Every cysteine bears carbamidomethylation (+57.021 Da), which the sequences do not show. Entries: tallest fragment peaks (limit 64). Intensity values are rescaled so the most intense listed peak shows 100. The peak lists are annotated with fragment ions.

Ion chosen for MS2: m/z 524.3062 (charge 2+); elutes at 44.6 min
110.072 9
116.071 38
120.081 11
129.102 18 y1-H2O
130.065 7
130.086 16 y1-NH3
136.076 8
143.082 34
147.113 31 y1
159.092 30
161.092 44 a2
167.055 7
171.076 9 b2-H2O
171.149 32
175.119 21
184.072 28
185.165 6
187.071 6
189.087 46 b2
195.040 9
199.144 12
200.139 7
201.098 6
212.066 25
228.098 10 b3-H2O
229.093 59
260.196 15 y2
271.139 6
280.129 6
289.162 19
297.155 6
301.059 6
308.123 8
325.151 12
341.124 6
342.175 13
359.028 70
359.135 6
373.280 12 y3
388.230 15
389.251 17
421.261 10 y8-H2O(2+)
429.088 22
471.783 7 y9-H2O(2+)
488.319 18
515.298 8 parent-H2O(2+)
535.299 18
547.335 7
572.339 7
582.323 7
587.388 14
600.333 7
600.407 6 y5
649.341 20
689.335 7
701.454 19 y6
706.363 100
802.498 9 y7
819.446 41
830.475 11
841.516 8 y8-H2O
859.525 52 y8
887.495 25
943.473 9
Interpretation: STGTTNLLIK
Match probability: 99%
Chemical formula: C45H82N12O16 | Precursor mass error: +0.6 ppm | Explained intensity: 27% | Cleavages seen: 7 of 9 | Organism: Phaffia rhodozyma | Neutral mass: 1046.598 Da
Another precursor seems to contribute: NNLGNFVNR (2+), giving y1 175.119, b2 229.093, y2 289.162, b3 342.175, y3 388.230, y4 535.299, y5 649.341, y6 706.363, y7 819.446

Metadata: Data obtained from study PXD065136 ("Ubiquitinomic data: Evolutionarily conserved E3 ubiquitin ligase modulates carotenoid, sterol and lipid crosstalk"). This one is from Phaffia rhodozyma. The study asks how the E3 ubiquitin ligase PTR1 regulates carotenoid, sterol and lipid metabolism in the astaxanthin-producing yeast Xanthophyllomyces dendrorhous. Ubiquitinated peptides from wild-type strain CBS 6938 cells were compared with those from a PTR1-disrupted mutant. Proteolysis: trypsin. MS/MS on Q Exactive HF-X, fragmentation by HCD.